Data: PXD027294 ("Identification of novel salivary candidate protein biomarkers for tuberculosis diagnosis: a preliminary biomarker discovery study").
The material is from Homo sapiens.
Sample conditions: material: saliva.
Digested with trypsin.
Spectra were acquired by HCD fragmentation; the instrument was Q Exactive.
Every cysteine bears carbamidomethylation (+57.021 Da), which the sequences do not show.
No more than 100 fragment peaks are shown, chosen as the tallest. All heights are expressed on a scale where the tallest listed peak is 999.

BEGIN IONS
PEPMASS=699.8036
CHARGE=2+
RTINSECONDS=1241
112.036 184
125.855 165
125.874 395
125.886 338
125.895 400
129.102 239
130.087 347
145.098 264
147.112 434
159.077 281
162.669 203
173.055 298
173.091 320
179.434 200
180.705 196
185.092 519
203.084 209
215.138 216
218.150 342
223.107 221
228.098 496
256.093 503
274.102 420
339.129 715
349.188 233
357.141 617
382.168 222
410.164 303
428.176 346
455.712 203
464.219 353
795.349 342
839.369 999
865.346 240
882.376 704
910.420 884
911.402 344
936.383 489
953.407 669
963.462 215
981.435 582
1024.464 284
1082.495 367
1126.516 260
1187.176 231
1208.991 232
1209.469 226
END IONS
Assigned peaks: y1-18 at 129.102, y1-17 at 130.087, y1 at 147.112, b2 at 173.055, y2 at 218.150, b3-18 at 256.093, b3 at 274.102, y3 at 349.188, b4-18 at 357.141, b5-18 at 428.176, y4 at 464.219, y6 at 795.349, y7-17 at 865.346, y7 at 882.376, y8-17 at 936.383, y8 at 953.407, y9 at 1024.464
Proposed peptide: DGTTAASCK[+43.0058]DMAK (90%)
Mods: carbamylation on K9; Theoretical neutral mass: 1397.5915 Da; Precursor mass error: +0.8 ppm; Matched intensity: 40%; Cleavages seen: 10 of 12; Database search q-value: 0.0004; Measured neutral mass: 1397.593 Da